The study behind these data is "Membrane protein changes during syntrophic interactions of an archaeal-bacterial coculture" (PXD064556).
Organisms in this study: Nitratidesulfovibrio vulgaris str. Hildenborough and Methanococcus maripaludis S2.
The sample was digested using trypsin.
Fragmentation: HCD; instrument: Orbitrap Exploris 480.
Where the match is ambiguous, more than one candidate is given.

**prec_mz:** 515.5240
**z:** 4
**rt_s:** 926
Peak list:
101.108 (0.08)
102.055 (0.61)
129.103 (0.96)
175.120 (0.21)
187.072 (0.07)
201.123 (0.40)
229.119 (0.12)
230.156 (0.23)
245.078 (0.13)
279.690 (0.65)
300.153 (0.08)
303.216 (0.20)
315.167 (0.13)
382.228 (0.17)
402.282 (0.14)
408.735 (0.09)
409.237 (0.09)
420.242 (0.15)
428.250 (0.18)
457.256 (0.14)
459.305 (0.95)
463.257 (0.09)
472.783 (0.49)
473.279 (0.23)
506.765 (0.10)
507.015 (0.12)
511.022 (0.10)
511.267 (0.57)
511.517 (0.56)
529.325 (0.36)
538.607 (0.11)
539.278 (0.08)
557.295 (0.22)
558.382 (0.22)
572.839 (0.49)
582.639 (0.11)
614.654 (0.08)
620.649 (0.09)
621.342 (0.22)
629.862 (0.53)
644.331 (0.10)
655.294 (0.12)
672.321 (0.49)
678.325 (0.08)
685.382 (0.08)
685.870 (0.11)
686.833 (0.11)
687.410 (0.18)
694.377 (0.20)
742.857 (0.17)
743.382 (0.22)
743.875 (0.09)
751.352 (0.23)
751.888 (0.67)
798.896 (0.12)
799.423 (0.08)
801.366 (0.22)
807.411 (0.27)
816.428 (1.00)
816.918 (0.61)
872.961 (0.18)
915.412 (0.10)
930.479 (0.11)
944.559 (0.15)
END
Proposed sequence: KADIEDENSLKEEVGVKR (prob. 0.99)
Theoretical neutral mass: 2058.0593 Da | Precursor error: +3.7 ppm | Backbone bonds with an ion: 17 of 17 | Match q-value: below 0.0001 | Source protein: Conserved hypothetical archaeal protein (MMP0177, Q6M0U1) | Residues whose order the peaks leave open: none
Explained peaks: a1 (101.108) | immonium E (102.055) | y1 (175.120) | int. AD (187.072) | int. SL (201.123) | int. DI (229.119) | y4^2 (230.156) | int. ED (245.078) | y5^2 (279.690) | y2 (303.216) | b3 (315.167) | y10^3 (382.228) | y3 (402.282) | y7^2 (408.735) | y11^3 (420.242) | b4 (428.250) | y4 (459.305) | y12^3 (463.257) | y8^2 (472.783) | p-18^4 (511.022) | p-17^4 (511.267) | p-17^4 M+1 (511.517) | y9^2 (529.325) | b5-18 (539.278) | b5 (557.295) | y5 (558.382) | y10^2 (572.839) | y16^3 (620.649) | y11-17^2 (621.342) | y11^2 (629.862) | y17^3 (644.331) | b6-17 (655.294) | b6 (672.321) | b12-17^2 (678.325) | y12-18^2 (685.382) | y12-17^2 (685.870) | b12^2 (686.833) | y6 (687.410) | y12^2 (694.377) | y13-17^2 (743.382) | b13^2 (751.352) | y13^2 (751.888) | y7-17 (799.423) | b7 (801.366) | y14-18^2 (807.411) | y14^2 (816.428) | y15^2 (872.961) | b8 (915.412) | y16^2 (930.479) | y8 (944.559)